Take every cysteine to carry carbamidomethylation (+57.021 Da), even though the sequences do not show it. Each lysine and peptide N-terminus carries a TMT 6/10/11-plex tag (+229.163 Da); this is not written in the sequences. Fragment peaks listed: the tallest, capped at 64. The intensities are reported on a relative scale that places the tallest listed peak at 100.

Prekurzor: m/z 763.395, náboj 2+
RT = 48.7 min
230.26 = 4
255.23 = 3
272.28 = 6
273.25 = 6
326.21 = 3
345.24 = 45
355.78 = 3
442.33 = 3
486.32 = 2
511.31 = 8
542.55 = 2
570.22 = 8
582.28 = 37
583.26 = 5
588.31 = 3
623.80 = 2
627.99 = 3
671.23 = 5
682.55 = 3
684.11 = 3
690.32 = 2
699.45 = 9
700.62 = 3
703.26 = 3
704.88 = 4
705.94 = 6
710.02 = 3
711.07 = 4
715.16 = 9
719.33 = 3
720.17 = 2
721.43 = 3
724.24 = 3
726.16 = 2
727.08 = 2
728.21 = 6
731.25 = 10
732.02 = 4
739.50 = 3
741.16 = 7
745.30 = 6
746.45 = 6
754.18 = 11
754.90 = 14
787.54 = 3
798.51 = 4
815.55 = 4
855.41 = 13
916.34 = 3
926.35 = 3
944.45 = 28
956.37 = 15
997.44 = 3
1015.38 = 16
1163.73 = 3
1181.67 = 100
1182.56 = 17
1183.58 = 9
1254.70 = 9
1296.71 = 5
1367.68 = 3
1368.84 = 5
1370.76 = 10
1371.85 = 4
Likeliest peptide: DPQTGSEAPAAPR
Conf.: very strong
PTMs: only the fixed ones; Formula: C61[13C]4H105N18[15N]O23; Theoretical neutral mass: 1524.7735 Da; Share of listed intensity explained: 64%; Bond coverage: 9 of 12; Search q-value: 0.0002; Source protein: DmX protein 2 (PAPYR_9463, A0ABQ8UBZ1); Protein positions: 2396-2408; Organism: Paratrimastix pyriformis
Ions assigned:
230.26 = 4 <?>
255.23 = 3 <y2-NH3>
272.28 = 6 <y2>
273.25 = 6 <?>
326.21 = 3 <y3-NH3>
345.24 = 45 <b1>
355.78 = 3 <?>
442.33 = 3 <b2>
486.32 = 2 <?>
511.31 = 8 <y5>
542.55 = 2 <?>
570.22 = 8 <b3>
582.28 = 37 <y6>
583.26 = 5 <y6 iso1>
588.31 = 3 <?>
623.80 = 2 <?>
627.99 = 3 <?>
671.23 = 5 <b4>
682.55 = 3 <?>
684.11 = 3 <?>
690.32 = 2 <?>
699.45 = 9 <?>
700.62 = 3 <?>
703.26 = 3 <?>
704.88 = 4 <?>
705.94 = 6 <?>
710.02 = 3 <?>
711.07 = 4 <?>
715.16 = 9 <?>
719.33 = 3 <?>
720.17 = 2 <?>
721.43 = 3 <?>
724.24 = 3 <?>
726.16 = 2 <?>
727.08 = 2 <?>
728.21 = 6 <b5>
731.25 = 10 <?>
732.02 = 4 <?>
739.50 = 3 <?>
741.16 = 7 <?>
745.30 = 6 <?>
746.45 = 6 <?>
754.18 = 11 <precursor-H2O^2+>
754.90 = 14 <?>
787.54 = 3 <?>
798.51 = 4 <?>
815.55 = 4 <b6>
855.41 = 13 <y9>
916.34 = 3 <?>
926.35 = 3 <b7-H2O>
944.45 = 28 <b7>
956.37 = 15 <y10>
997.44 = 3 <b8-H2O>
1015.38 = 16 <b8>
1163.73 = 3 <?>
1181.67 = 100 <y12>
1182.56 = 17 <y12 iso1>
1183.58 = 9 <?>
1254.70 = 9 <b11>
1296.71 = 5 <?>
1367.68 = 3 <?>
1368.84 = 5 <?>
1370.76 = 10 <?>
1371.85 = 4 <?>

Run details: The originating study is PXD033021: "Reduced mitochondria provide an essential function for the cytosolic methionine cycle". The biological material was derived from Paratrimastix pyriformis. Sample details: material: cells; tmt channels: differential centrifugation subcellular fractions (LOPIT). The peptides come from proteins digested with trypsin. Spectra from Orbitrap Fusion, fragmentation method CID. MS2 resolution: low (0.5 m/z tolerance).